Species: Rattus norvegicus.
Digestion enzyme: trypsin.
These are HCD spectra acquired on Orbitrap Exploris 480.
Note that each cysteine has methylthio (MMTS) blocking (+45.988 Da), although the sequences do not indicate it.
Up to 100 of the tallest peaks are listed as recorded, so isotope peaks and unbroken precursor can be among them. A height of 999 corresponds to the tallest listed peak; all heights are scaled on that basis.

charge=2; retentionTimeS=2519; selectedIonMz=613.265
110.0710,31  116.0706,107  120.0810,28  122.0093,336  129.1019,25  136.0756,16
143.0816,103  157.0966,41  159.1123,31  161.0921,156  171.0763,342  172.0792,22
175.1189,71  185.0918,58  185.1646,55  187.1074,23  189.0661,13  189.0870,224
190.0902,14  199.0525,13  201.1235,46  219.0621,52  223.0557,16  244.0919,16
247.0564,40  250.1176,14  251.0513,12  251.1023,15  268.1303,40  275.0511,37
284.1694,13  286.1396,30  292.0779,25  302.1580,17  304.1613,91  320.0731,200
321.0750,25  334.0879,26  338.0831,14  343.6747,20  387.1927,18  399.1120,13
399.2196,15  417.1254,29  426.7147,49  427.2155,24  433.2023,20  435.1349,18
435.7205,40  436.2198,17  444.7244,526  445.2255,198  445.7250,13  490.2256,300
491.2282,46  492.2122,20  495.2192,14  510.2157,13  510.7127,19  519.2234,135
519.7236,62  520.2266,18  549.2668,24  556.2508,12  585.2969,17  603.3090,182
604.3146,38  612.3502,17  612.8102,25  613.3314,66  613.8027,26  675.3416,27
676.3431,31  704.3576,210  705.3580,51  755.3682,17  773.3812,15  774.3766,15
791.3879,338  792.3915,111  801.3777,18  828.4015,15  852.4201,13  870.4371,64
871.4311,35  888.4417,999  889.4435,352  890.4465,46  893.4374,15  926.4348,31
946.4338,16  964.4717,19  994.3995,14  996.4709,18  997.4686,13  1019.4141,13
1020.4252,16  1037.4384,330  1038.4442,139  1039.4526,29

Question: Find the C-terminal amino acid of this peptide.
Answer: Arginine, symbol R.

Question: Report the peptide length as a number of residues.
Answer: Length: 11 residues.

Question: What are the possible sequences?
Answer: STCPSTLGEER
Match probability: 0.99
Runners-up: none

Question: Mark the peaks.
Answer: 157.0966: PS-CO internal, 161.0921: a2, 171.0763: b2-H2O, 172.0792: b2-H2O 13C, 175.1189: y1, 185.0918: PS internal, 189.0870: b2, 190.0902: b2 13C, 219.0621: CP-CO internal, 223.0557: TC-CO internal, 247.0564: CP internal, 251.0513: TC internal, 268.1303: PST-H2O internal, 286.1396: PST internal, 302.1580: y5++, 304.1613: y2, 320.0731: b3-H2O, 321.0750: b3-H2O 13C, 334.0879: CPS internal, 338.0831: b3, 343.6747: y6-H2O++, 387.1927: y7-H2O++, 417.1254: b4-H2O, 433.2023: y3, 435.1349: b4, 435.7205: y8-H2O++, 436.2198: y8-H2O++ 13C, 444.7244: y8++, 445.2255: y8++ 13C, 445.7250: y8++ 13C2, 490.2256: y4, 491.2282: y4 13C, 510.2157: y9-H2O++, 510.7127: y9-NH3++, 519.2234: y9++, 519.7236: y9++ 13C, 520.2266: y9++ 13C2, 585.2969: y5-H2O, 603.3090: y5, 604.3146: y5 13C, 704.3576: y6, 705.3580: y6 13C, 773.3812: y7-H2O, 791.3879: y7, 792.3915: y7 13C, 870.4371: y8-H2O, 888.4417: y8, 889.4435: y8 13C, 890.4465: y8 13C2, 1037.4384: y9, 1038.4442: y9 13C, 1039.4526: y9 13C2

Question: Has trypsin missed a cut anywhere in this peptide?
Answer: Missed sites: 0.

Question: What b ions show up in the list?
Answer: b2, b3 and b4.

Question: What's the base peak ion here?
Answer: m/z 888.4417 corresponds to y8, i.e. the last 8 residues (PSTLGEER), charge 1+.